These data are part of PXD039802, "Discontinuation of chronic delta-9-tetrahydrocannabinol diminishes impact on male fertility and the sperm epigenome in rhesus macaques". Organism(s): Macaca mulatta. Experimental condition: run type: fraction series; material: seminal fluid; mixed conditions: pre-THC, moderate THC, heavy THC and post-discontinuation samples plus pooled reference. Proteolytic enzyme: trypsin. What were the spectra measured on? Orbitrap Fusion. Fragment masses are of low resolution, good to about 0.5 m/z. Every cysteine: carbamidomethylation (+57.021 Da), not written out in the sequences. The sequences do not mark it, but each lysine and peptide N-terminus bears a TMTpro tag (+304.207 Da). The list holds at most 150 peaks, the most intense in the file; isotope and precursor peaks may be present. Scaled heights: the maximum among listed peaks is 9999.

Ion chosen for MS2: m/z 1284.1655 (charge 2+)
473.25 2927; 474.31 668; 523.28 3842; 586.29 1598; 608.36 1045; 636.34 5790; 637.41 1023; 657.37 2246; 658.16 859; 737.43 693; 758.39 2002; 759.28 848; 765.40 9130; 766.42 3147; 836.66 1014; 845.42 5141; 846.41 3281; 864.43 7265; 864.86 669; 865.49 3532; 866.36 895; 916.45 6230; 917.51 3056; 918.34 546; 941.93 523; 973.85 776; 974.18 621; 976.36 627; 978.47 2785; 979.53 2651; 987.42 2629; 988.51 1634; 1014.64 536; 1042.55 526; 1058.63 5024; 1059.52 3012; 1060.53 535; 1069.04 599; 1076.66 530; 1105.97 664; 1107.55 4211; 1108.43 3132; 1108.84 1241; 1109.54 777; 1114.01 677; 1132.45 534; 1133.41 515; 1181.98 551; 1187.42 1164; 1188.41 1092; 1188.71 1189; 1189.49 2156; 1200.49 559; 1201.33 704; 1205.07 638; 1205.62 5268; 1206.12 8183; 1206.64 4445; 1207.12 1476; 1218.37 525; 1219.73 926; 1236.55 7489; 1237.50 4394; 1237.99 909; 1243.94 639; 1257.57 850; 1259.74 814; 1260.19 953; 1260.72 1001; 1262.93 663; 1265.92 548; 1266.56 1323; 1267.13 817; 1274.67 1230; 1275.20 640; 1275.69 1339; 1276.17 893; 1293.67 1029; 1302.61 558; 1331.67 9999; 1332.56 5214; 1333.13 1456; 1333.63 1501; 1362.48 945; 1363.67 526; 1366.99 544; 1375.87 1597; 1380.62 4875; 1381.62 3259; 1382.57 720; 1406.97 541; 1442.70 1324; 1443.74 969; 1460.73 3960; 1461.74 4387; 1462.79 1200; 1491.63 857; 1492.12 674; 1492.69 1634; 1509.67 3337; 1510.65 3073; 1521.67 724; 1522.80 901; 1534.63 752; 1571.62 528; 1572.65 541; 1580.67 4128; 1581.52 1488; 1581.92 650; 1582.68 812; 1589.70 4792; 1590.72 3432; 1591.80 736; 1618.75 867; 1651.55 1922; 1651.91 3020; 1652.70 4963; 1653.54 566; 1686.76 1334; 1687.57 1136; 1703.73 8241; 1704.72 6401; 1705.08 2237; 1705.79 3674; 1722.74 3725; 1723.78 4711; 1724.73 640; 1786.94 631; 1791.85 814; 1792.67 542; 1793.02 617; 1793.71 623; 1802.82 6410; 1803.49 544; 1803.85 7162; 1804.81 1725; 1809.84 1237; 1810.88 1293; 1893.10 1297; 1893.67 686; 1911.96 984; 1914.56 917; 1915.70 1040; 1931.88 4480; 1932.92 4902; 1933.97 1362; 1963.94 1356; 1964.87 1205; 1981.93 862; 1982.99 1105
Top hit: AFLEVNEEGSEAAASTAIGIAGR, almost certain, 99%
Formula: C104[13C]7H180N28[15N]2O39 | Calculated monoisotopic mass: 2566.3200 Da | Error: -1.4 ppm | Cleavages seen: 17 of 22 | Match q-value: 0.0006 | Protein: Antithrombin-III (SERPINC1, A0N066) | Position in protein: 403-425 | Measured neutral mass: 2566.316 Da
Assignments: 473.25 [y5], 474.31 [y5 13C], 523.28 [b2], 586.29 [y6], 608.36 [a3], 636.34 [b3], 637.41 [b3 13C], 657.37 [y7], 737.43 [a4], 758.39 [y8], 759.28 [y8 13C], 765.40 [b4], 766.42 [b4 13C], 845.42 [y9], 846.41 [y9 13C], 864.43 [b5], 916.45 [y10], 917.51 [y10 13C], 978.47 [b6], 987.42 [y11], 988.51 [y11 13C], 1058.63 [y12], 1059.52 [y12 13C], 1107.55 [b7], 1108.43 [b7 13C], 1236.55 [b8], 1237.50 [b8 13C], 1257.57 [y14-NH3], 1274.67 [y14], 1275.20 [precursor-H2O++], 1293.67 [b9], 1331.67 [y15], 1332.56 [y15 13C], 1380.62 [b10], 1381.62 [b10 13C], 1442.70 [y16-H2O], 1443.74 [y16-H2O 13C], 1460.73 [y16], 1461.74 [y16 13C], 1491.63 [b11-H2O], 1492.69 [b11-NH3], 1509.67 [b11], 1510.65 [b11 13C], 1571.62 [y17-H2O], 1580.67 [b12], 1581.52 [b12 13C], 1589.70 [y17], 1590.72 [y17 13C], 1686.76 [y18-NH3], 1687.57 [y18-NH3 13C], 1703.73 [y18], 1704.72 [y18 13C], 1722.74 [b14], 1723.78 [b14 13C], 1791.85 [b15-H2O], 1792.67 [b15-H2O 13C], 1802.82 [y19], 1809.84 [b15], 1810.88 [b15 13C], 1931.88 [y20], 1932.92 [y20 13C], 1963.94 [b17-H2O], 1981.93 [b17], 1982.99 [b17 13C]